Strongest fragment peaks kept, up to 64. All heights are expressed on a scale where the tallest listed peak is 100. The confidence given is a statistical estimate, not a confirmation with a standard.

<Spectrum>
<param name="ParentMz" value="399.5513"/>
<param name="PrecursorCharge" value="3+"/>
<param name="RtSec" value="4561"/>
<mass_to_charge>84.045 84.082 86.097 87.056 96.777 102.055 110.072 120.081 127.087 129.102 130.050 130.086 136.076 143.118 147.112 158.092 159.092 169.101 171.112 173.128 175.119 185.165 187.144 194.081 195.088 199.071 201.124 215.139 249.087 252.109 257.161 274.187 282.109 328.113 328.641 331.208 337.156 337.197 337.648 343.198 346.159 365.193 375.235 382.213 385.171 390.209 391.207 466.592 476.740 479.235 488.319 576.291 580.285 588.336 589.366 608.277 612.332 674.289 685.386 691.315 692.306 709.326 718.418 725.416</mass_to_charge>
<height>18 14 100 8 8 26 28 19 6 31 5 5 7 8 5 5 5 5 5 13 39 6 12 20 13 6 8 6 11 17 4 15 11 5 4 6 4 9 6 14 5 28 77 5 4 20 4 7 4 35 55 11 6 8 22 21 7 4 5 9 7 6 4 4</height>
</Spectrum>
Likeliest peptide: HGGLNETITVR
Probability: 0.99
PTMs: none; Elemental formula: C50H85N17O17; Calculated monoisotopic mass: 1195.6309 Da; Matched intensity: 68%; Cleavages seen: 9 of 10; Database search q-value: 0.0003
Fragment matches:
84.045 → imm. E-H2O
86.097 → imm. L/I
87.056 → imm. N
102.055 → imm. E
110.072 → imm. H
143.118 → internal-GL-CO
158.092 → y1-NH3
171.112 → internal-GL
173.128 → internal-TV-CO
175.119 → y1
187.144 → internal-TI-CO
195.088 → b2
201.124 → internal-TV
215.139 → internal-TI
252.109 → b3
257.161 → y2-NH3
274.187 → y2
337.197 → a4
346.159 → b7-H2O++
365.193 → b4
375.235 → y3
479.235 → b5
488.319 → y4
580.285 → a6
589.366 → y5
608.277 → b6
691.315 → b7-H2O
692.306 → b7-H2O 13C
709.326 → b7

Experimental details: Proteolytic enzyme: trypsin. Run on Q Exactive, fragmented with HCD.